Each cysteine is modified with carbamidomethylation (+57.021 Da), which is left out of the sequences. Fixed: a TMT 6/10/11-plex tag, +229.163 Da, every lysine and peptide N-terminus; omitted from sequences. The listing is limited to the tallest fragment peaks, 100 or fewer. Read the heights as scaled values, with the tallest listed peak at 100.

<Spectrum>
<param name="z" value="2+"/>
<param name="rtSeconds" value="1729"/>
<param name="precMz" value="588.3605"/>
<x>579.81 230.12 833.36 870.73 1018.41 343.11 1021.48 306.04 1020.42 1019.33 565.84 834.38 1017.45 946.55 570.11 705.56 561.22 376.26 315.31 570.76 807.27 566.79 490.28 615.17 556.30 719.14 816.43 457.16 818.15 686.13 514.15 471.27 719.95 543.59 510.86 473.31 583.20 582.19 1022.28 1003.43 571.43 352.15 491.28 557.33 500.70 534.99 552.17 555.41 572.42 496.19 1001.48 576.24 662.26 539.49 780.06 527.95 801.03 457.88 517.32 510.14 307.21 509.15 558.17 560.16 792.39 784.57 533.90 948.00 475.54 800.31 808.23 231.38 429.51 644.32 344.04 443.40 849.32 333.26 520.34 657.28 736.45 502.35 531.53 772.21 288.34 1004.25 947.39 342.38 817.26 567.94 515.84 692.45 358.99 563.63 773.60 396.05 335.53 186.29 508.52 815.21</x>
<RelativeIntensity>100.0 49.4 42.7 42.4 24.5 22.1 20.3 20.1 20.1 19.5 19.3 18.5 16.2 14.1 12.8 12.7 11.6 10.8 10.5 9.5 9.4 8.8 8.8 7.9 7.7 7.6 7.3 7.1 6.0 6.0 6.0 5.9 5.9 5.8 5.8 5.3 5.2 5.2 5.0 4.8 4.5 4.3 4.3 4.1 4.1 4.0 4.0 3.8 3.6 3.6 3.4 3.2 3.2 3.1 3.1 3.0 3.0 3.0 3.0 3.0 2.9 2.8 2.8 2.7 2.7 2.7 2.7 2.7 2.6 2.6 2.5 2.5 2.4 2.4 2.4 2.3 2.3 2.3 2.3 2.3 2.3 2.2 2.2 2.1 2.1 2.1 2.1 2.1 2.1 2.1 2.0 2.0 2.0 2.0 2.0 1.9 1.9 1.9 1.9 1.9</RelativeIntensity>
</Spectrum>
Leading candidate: INGTANK (confident, 98%)
Precursor error: -1.0 ppm
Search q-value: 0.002
Precursor neutral mass: 1174.706 Da
Order not fixed by the main ion series: none
Fragment matches: 315.31 -> a_1 | 343.11 -> b_1 | 376.26 -> y_1 | 457.16 -> b_2 | 490.28 -> y_2 | 496.19 -> b_3-H2O | 514.15 -> b_3 | 561.22 -> y_3 | 615.17 -> b_4 | 644.32 -> y_4-H2O | 662.26 -> y_4 | 800.31 -> b_6 | 833.36 -> y_6 | 834.38 -> y_6+i

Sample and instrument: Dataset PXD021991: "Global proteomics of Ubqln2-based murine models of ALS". Species in the dataset: Homo sapiens and Mus musculus. The sample: material: hippocampus; tmt channels: Ubqln2 knockout and wild type littermates mixed; method: TMT10-plex SPS-MS3, Orbitrap Fusion; fraction: 11. Peptides were generated by digestion with trypsin. Precursors were fragmented using CID. Low-resolution MS/MS; allow 0.5 m/z on fragment masses.